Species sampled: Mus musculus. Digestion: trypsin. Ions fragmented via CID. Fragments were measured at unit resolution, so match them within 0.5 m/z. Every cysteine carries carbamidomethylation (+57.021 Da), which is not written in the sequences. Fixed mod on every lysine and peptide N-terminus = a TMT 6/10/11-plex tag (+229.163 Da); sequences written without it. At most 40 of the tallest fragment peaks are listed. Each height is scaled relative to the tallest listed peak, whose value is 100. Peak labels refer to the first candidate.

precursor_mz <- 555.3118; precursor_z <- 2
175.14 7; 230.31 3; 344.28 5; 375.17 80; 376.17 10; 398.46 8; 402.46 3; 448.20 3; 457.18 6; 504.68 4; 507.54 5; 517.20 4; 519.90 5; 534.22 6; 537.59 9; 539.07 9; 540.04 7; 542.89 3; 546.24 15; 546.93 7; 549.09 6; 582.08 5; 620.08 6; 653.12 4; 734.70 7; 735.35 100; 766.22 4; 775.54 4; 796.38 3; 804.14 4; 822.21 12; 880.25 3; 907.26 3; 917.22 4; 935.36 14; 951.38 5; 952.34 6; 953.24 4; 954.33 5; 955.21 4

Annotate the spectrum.
| m/z | ion |
|---|---|
| 175.14 | y(1) +R |
| 375.17 | y(3) +SI |
| 653.12 | y(5) +YD |
| 766.22 | y(6) +L |
| 344.28 | b(1) +N |
| 457.18 | b(2) +L |
| 620.08 | b(3) +Y |
| 735.35 | b(4) +D |
| 822.21 | b(5) +S |
| 935.36 | b(6) +I |
| 546.24 | parent-H2O 2+ |
| 376.17 | y(3) iso1 |

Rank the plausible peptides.
NLYDSIR
Conf.: 99%
Next best: none close

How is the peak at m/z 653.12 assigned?
m/z 653.12 is assigned as y(5), that is, the last 5 residues (YDSIR), charge 1+.

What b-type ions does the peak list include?
b1, b2, b3, b4, b5 and b6.

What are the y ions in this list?
y1, y3, y5 and y6.

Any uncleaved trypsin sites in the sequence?
Zero.